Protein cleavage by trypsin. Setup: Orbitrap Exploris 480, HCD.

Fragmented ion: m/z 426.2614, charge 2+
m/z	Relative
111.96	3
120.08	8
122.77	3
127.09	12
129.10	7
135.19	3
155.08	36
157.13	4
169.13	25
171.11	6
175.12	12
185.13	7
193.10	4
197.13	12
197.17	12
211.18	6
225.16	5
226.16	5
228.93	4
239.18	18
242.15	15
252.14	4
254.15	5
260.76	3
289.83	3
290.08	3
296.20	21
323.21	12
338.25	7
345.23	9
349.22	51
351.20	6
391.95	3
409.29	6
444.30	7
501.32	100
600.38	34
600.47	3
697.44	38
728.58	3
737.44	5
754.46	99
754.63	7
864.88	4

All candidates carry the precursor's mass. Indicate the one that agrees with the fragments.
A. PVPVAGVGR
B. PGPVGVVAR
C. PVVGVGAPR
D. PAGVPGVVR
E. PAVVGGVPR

The answer is B. The number of matched b and y ions is 3 for A, 11 for B, 4 for C, 2 for D and 2 for E.

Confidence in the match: almost certain
Annotated peaks: 175.12: y1 | 345.23: y3 | 444.30: y4 | 501.32: y5 | 600.38: y6 | 697.44: y7 | 349.22: y7^2 | 754.46: y8 | 155.08: b2 | 252.14: b3 | 351.20: b4 | 737.44: y8-NH3 | 127.09: a2 | 323.21: a4 | 169.13: PV-CO internal | 171.11: VA internal | 197.13: PV internal | 254.15: GPV internal